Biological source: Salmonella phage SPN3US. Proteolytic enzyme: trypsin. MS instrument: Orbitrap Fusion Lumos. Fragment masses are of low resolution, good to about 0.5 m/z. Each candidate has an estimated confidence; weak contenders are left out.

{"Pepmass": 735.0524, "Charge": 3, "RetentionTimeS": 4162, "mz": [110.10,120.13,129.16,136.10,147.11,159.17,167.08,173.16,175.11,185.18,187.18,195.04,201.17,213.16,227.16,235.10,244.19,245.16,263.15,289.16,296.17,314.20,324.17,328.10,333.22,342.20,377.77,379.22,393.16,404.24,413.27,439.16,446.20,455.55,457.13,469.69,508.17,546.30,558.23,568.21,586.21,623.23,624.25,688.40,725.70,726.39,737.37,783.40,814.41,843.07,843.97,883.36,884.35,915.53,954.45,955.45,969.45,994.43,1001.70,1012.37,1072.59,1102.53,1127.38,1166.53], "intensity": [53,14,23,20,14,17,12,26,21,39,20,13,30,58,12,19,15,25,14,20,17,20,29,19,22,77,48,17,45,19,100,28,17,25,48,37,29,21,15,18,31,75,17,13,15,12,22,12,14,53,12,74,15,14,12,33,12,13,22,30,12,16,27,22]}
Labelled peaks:
Imm-H	110.10
y1-H2O	129.16
y1	147.11
b2	235.10
y3	333.22
b6++	342.20
b7++	377.77
b8++	413.27
y4	446.20
b9++	469.69
b5	546.30
y6	688.40
y13++	725.70
a7	726.39
b18-H2O++	955.45
y10	1166.53
Best hit: HPVVIHAALVSM[+15.9949]EDELLGEK, 99%
Mods: oxidation on M12 | Mass error: -0.0 ppm | Bonds covered: 11 of 19 | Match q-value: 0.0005